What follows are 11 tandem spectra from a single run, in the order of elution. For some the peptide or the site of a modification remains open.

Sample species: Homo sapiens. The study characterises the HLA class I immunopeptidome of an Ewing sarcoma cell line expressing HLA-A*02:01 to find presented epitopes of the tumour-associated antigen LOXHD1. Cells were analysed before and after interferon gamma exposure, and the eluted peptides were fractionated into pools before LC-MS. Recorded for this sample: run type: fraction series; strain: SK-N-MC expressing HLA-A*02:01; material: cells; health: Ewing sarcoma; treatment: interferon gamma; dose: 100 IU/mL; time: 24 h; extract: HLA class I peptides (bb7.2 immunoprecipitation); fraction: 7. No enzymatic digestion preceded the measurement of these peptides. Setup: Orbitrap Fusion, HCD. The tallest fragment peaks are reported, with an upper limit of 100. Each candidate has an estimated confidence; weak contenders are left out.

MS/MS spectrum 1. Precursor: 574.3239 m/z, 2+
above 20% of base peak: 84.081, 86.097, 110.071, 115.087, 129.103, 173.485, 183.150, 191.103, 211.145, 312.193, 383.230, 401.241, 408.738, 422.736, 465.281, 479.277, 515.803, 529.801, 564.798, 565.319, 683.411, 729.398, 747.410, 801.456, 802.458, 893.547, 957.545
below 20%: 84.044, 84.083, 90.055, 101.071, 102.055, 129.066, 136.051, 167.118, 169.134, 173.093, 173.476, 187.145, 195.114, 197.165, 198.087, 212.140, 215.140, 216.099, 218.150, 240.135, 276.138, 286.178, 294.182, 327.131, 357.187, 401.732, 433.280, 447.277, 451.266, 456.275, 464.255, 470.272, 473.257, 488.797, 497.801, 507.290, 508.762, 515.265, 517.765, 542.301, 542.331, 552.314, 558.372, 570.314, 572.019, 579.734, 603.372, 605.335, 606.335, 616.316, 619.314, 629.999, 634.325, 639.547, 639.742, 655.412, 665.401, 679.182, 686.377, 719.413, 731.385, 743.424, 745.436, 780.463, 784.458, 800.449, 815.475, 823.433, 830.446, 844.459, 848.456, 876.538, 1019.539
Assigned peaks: y1 +A (90.055), y2 +T (191.103), y4 +PL (401.241), y9 (1019.539), b2 +KM(ox) (276.138), b5 +KET (634.325), b6 +I (747.410), b7 +P (844.459), b7 2+ (422.736), b8 +L (957.545), b8 2+ (479.277), b9 2+ +T (529.801), y2-H2O (173.093), y3-H2O (286.178), y4-H2O (383.230), b2-CH4SO (212.140), b4-H2O (515.265), b5-H2O (616.316), b6-CH4SO (683.411), b6-H2O (729.398), b7-CH4SO (780.463), b8-CH4SO (893.547), b8-H2O 2+ (470.272), a6 (719.413), prec-H2O 2+ (565.319), internal TIP-H2O (294.182), internal TIP (312.193), imm. E-H2O (84.044), imm. K-NH3 (84.081), imm. L/I (86.097), imm. E (102.055)
Peptide: KM(ox)KETIPLTA 98%
Intensity explained: 46%

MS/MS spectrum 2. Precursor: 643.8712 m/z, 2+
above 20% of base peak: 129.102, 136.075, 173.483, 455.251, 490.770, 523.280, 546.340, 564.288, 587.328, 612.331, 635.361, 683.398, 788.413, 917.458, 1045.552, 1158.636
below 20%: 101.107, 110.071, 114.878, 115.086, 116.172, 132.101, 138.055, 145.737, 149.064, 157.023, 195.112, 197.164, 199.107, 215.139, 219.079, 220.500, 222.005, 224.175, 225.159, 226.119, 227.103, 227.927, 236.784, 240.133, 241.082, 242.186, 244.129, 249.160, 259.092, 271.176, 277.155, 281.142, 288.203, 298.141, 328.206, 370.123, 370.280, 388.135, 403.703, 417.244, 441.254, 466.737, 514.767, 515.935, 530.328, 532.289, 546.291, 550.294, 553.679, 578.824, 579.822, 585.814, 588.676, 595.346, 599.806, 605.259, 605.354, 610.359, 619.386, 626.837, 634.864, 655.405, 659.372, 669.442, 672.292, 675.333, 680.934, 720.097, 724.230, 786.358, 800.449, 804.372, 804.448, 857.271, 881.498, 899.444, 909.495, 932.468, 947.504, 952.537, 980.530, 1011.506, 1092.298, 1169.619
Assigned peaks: y1 +L (132.101), y2 +R (288.203), y3 +E (417.244), y4 +I (530.328), y5 +E (659.372), y6 +E (788.413), y7 +E (917.458), y8 +K (1045.552), y8 2+ (523.280), y9 +L (1158.636), y9 2+ (579.822), b2 +KL (242.186), b3 +K (370.280), y2-NH3 (271.176), y7-H2O (899.444), y8-NH3 2+ (514.767), b2-H2O (224.175), b2-NH3 (225.159), b5-H2O (610.359), a1 (101.107), prec-H2O 2+ (634.864), prec-NH3 2+ (635.361), internal EEE-H2O (370.123), internal EEE (388.135)
Peptide: KLKEEEIERL 99%
Intensity explained: 34%

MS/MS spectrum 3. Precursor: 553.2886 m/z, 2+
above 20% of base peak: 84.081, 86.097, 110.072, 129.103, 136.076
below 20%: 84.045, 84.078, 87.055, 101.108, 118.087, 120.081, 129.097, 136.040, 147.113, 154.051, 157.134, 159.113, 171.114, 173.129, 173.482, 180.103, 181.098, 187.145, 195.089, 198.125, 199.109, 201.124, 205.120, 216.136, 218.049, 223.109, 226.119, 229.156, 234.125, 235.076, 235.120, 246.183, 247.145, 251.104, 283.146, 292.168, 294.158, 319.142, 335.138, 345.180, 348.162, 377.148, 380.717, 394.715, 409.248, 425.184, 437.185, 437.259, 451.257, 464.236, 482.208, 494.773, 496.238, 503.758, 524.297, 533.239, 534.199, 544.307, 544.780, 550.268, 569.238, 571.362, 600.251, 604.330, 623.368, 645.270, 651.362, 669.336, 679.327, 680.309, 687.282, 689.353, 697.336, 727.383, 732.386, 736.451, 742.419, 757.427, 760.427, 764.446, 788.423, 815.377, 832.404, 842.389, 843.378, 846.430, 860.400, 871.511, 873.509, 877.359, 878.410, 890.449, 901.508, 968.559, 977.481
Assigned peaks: y1 +V (118.087), y2 +K (246.183), y3 +Y (409.248), y6 +GNF (727.383), y7 +Y (890.449), y8 +S (977.481), b2 +KS (216.136), b5 +YGN (550.268), b6 +F (697.336), b7 +Y (860.400), y2-NH3 (229.156), b2-H2O (198.125), b2-NH3 (199.109), b5-NH3 (533.239), b6-H2O (679.327), b6-NH3 (680.309), b7-H2O (842.389), b7-NH3 (843.378), a1 (101.108), a6 (669.336), a7 (832.404), prec-NH3 2+ (544.780), internal GNF (319.142), internal YGN (335.138), internal NFY (425.184), internal YGNF (482.208), imm. K-NH3 (84.081), imm. N (87.055), imm. F (120.081), imm. Y (136.076)
Peptide: KSYGNFYKV 99%
Intensity explained: 36%

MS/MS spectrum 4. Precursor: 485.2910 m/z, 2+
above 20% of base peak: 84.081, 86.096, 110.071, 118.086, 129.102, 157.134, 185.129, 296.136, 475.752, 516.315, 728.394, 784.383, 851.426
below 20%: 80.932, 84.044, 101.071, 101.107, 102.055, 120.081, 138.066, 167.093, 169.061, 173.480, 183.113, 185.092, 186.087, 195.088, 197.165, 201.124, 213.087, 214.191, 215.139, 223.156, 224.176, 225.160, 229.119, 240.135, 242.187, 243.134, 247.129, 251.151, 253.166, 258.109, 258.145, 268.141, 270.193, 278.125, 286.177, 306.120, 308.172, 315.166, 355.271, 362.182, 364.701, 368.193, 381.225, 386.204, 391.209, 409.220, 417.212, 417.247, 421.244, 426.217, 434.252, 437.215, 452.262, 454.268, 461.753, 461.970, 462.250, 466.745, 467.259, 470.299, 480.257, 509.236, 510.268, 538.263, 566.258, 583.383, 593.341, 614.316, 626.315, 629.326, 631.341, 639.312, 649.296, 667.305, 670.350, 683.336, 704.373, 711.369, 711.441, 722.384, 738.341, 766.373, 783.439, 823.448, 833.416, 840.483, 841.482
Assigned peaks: y1 +V (118.086), y2 +E (247.129), y4 +IR (516.315), y5 +D (631.341), y6 +P (728.394), y6 2+ (364.701), y7 +L (841.482), y7 2+ (421.244), b2 +KL (242.187), b4 +PD (454.268), y2-H2O (229.119), y3-NH3 (386.204), y5-NH3 (614.316), y6-NH3 (711.369), b2-H2O (224.176), b2-NH3 (225.160), a1 (101.107), a2 (214.191), imm. E-H2O (84.044), imm. K-NH3 (84.081), imm. L/I (86.096), imm. E (102.055)
Peptide: KLPDIREV 95%
Intensity explained: 37%
Likely co-fragmented peptide: ALTGHLEEV, charge 2, m/z 484.76; its peaks: b2 (185.129), b3 (286.177), b5 (480.257), b6 (593.341), y5 (626.315), y6 (683.336), b7 (722.384), y7 (784.383), b8 (851.426)

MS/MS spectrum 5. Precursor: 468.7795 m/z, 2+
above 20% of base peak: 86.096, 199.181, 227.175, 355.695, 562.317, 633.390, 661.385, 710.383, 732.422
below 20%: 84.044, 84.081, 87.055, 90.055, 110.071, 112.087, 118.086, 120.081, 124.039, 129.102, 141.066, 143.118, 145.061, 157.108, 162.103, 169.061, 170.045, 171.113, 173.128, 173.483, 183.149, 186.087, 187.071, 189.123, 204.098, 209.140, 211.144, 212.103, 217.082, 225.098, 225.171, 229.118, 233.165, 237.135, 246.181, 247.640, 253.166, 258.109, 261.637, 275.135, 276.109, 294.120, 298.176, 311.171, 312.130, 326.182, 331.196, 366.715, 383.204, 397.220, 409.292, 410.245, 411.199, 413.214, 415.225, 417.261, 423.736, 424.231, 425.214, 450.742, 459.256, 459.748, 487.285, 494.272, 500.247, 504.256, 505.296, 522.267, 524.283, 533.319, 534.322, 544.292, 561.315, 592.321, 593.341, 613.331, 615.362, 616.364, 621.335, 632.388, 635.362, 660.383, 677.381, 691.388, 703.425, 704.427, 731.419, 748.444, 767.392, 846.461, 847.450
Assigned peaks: y1 +A (90.055), y2 +V (189.123), y3 +H (326.182), y4 +S (413.214), y5 +S (500.247), y6 +I (613.331), y7 +P (710.383), y7 2+ (355.695), b2 +IL (227.175), y2-H2O (171.113), a2 (199.181), internal SSH-H2O (294.120), internal PIS (298.176), internal SSH (312.130), internal SSHV (411.199), internal ISSH (425.214), internal PISSH (522.267), internal PISSHV (621.335), imm. L/I (86.096), imm. H (110.071)
Peptide: ILPISSHVA 99%
Intensity explained: 40%
Likely co-fragmented peptide: RLFSGVANA, charge 2, m/z 467.76; its peaks: y2 (204.098), y3 (275.135), b3 (417.261), b5 (561.315), b6 (660.383), b7 (731.419)

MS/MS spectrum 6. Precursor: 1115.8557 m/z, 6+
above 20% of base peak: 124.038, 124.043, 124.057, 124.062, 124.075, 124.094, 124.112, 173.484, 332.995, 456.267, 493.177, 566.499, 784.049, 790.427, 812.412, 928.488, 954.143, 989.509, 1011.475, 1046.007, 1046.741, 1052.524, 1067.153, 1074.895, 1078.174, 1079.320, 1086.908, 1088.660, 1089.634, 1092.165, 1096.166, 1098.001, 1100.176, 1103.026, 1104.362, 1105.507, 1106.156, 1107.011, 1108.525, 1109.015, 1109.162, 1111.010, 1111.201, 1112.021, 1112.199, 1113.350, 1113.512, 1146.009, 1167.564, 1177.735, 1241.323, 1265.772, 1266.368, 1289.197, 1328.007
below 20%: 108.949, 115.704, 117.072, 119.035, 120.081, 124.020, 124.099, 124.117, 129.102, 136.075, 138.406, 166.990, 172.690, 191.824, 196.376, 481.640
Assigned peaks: no ion series assigned
Peptide: no peptide assigned

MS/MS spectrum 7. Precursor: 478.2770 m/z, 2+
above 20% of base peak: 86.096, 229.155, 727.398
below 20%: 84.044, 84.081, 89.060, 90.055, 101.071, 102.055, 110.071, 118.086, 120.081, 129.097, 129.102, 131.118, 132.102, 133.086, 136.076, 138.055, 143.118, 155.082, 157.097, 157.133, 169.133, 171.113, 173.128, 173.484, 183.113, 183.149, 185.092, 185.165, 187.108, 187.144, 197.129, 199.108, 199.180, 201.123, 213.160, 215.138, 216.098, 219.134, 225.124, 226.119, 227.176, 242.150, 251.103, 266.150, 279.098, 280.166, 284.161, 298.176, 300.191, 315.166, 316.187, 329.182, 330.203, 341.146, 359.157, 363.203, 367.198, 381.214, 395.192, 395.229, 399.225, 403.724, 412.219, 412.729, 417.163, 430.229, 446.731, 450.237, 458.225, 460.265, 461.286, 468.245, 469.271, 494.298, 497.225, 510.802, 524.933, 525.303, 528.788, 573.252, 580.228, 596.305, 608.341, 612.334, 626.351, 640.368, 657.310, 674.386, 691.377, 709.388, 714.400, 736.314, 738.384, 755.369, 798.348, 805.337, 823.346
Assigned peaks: y1 +L (132.102), y2 +P (229.155), y3 +T (330.203), y7 (714.400), b2 +IQ (242.150), b3 +S (329.182), b5 +PV (525.303), b6 +T (626.351), b7 +T (727.398), b2-NH3 (225.124), b6-H2O (608.341), b7-H2O (709.388), prec-H2O 2+ (469.271), internal SP-CO (157.097), internal PV-CO (169.133), internal TP-CO (171.113), internal VT-CO (173.128), internal VT-H2O (183.113), internal SP (185.092), internal PV (197.129), internal TP (199.108), internal VT (201.123), internal QS (216.098), internal SPV-H2O (266.150), internal PVT-H2O (280.166), internal SPV (284.161), internal PVT (298.176), internal PVTT (399.225), internal QSPV (412.219), imm. Q-NH3 (84.044), imm. L/I (86.096), imm. Q (101.071)
Peptide: IQSPVTTPL 90%
Intensity explained: 63%

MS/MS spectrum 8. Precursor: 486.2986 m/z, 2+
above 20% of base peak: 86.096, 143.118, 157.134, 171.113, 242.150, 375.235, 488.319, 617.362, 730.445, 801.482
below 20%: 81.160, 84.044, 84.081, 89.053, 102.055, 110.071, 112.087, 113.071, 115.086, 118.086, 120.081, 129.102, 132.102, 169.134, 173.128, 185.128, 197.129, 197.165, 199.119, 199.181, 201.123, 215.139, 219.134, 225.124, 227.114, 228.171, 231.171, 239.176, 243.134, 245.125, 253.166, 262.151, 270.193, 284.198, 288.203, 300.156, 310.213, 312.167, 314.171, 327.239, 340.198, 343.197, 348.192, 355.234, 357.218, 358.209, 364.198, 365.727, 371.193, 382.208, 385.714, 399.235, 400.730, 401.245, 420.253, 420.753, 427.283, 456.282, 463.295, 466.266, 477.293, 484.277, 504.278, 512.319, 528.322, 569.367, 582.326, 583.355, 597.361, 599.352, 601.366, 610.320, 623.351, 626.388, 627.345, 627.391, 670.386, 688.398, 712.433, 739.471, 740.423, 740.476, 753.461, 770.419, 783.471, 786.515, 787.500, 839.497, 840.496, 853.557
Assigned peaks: y1 +L (132.102), y2 +S (219.134), y3 +R (375.235), y4 +I (488.319), y5 +E (617.362), y6 +L (730.445), y6 2+ (365.727), y7 +A (801.482), y7 2+ (401.245), b2 +GL (171.113), b3 +A (242.150), b4 +L (355.234), b5 +E (484.277), b6 +I (597.361), b7 +R (753.461), b8 +S (840.496), b8 2+ (420.753), y2-H2O (201.123), y3-NH3 (358.209), y5-H2O (599.352), y6-H2O (712.433), y7-H2O (783.471), b5-H2O (466.266), a2 (143.118), a4 (327.239), a5 (456.282), a6 (569.367), prec-H2O 2+ (477.293), internal LA-CO (157.134), internal LA (185.128), internal LE-CO (215.139), internal LE-H2O (225.124), internal LE (243.134), internal IR (270.193), internal ALE (314.171), internal EIR (399.235), internal LEIR (512.319), imm. E-H2O (84.044), imm. L/I (86.096), imm. E (102.055), imm. R-NH3 (112.087)
Peptide: GLALEIRSL 95%
Intensity explained: 82%

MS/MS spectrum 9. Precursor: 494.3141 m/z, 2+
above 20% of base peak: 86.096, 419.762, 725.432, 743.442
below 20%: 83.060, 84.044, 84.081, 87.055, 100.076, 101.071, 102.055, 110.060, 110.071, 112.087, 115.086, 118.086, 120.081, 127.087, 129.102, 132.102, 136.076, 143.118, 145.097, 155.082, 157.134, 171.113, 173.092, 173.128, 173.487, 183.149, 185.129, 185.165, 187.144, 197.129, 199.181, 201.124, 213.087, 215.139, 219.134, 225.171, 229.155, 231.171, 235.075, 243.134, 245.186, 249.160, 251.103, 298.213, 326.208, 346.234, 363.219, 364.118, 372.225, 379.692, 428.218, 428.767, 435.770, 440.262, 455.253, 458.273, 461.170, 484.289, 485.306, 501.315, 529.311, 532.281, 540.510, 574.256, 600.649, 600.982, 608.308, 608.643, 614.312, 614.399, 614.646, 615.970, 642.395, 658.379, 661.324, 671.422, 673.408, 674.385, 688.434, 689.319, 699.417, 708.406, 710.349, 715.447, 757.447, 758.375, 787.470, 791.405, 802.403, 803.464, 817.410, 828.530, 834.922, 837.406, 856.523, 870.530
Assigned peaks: y1 +L (132.102), y2 +L (245.186), y3 +T (346.234), b4 (458.273), b5 +A (529.311), b6 +I (642.395), b7 +T (743.442), b7 2+ (372.225), b8 +L (856.523), b8 2+ (428.767), b4-H2O (440.262), b7-H2O (725.432), b7-H2O 2+ (363.219), b8-H2O 2+ (419.762), a5 (501.315), a6 (614.399), a7 (715.447), a8 (828.530), prec-H2O 2+ (485.306), internal TA-CO (145.097), internal TA-H2O (155.082), internal AI-CO (157.134), internal TA (173.092), internal LS-CO (173.128), internal AI (185.129), internal IT-CO (187.144), internal IT-H2O (197.129), internal LS (201.124), internal IT (215.139), imm. L/I (86.096), imm. R-NH3 (112.087)
Peptide: RLSTAITLL 80%

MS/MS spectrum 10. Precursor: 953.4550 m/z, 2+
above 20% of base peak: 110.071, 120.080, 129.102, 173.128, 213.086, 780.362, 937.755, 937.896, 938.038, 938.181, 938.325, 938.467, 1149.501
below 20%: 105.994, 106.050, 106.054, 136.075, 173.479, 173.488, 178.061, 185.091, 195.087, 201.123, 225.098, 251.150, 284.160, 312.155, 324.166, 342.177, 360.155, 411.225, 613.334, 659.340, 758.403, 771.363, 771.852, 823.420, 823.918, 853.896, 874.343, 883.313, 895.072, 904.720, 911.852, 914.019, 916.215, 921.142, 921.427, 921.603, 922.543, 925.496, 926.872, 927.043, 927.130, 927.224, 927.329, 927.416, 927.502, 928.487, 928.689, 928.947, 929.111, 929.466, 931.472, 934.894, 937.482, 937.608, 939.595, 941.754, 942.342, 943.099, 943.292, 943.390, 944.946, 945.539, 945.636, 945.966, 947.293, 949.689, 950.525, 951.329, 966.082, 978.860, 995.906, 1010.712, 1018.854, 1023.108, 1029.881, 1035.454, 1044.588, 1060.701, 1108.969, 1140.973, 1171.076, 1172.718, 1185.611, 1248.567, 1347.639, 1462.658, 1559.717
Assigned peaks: no ion series assigned
Peptide: unassigned

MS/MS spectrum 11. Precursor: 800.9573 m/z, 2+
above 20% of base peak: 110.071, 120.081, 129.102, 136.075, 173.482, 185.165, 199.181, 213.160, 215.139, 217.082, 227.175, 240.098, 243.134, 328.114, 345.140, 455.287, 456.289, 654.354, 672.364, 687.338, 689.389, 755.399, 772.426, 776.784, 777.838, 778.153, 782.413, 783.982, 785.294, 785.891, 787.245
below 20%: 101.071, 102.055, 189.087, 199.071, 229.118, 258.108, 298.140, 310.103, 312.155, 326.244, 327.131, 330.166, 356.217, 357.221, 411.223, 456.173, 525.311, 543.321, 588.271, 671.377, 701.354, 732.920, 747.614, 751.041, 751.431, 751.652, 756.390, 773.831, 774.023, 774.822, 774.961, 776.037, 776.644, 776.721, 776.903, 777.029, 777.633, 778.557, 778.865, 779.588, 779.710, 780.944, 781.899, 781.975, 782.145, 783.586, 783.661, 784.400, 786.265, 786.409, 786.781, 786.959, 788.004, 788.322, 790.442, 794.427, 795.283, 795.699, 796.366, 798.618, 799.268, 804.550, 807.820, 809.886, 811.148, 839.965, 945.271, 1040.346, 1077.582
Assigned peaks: no ion series assigned
Peptide: unknown